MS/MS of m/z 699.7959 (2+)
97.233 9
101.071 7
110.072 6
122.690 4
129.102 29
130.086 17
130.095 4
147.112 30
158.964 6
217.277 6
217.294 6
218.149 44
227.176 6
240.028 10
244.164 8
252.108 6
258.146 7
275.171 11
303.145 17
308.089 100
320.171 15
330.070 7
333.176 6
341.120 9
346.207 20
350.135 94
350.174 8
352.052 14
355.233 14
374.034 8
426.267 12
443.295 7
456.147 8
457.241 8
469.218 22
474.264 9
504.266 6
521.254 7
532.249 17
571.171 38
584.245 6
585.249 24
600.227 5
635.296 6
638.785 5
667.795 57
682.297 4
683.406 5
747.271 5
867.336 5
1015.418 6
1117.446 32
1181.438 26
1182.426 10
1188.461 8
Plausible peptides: {"YRPDM[Oxidation]EEEDAK": "99%"}
Formula: C57H87N15O24S
Matched intensity: 35%
Bond coverage: 5 of 10
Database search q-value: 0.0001
Observed mass: 1397.577 Da
Assignments:
mz,ion
129.10,y1-H2O+
130.09,y1-NH3+
147.11,y1+
218.15,y2+
303.15,b2-NH3+
320.17,b2+
333.18,y3+
532.25,b4+
667.80,parent-CH4SO++
867.34,y7+
1015.42,y9-CH4SO+
1117.45,b9-CH4SO+
1181.44,b9+

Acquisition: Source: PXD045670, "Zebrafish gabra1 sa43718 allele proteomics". Sample species: Danio rerio. The sample: material: whole brain homogenate. Enzymatic digestion was performed using trypsin. These spectra were measured on Q Exactive.